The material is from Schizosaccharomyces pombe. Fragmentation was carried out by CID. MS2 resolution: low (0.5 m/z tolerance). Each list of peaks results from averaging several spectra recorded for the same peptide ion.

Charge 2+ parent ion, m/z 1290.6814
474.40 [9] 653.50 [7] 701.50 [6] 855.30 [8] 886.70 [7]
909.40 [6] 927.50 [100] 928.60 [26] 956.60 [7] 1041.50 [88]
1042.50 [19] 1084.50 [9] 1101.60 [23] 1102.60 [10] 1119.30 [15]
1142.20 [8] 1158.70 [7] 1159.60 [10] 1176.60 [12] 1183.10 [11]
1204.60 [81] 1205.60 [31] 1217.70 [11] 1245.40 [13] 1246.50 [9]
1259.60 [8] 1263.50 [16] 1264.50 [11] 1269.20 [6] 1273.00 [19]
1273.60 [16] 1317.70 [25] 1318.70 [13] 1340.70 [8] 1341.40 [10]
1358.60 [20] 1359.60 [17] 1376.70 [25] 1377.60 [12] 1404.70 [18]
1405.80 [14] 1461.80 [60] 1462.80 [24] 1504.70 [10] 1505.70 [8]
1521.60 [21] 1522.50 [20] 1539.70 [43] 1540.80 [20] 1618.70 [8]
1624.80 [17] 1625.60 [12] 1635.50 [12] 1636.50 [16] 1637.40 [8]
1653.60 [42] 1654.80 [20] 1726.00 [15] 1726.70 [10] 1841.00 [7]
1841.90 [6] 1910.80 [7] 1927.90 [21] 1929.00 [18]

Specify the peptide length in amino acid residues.
A total of 23 residues.

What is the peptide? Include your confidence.
VVNNILSDTYGSLYNPENILITK
How sure: very strong
Lower-ranked matches: -

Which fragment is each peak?
ion	m/z
y4	474.40
b6	653.50
y6	701.50
b8	855.30
y8-H2O	909.40
y8	927.50
y8 13C	928.60
b9	956.60
y9	1041.50
y9 13C	1042.50
b10-H2O	1101.60
b10-H2O 13C	1102.60
b11-H2O	1158.70
b11-NH3	1159.60
b11	1176.60
y10	1204.60
y10 13C	1205.60
b12	1263.50
b12 13C	1264.50
y11	1317.70
y11 13C	1318.70
b13-H2O	1358.60
b13	1376.70
b13 13C	1377.60
y12	1404.70
y12 13C	1405.80
y13	1461.80
y13 13C	1462.80
b14	1539.70
b14 13C	1540.80
y14	1624.80
b15	1653.60
y16	1841.00
y16 13C	1841.90
y17-NH3	1910.80
y17	1927.90
y17 13C	1929.00

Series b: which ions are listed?
b6, b8, b9, b11, b12, b13, b14 and b15.

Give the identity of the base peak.
m/z 927.50 represents y8, namely the last 8 residues (PENILITK), charge 1+.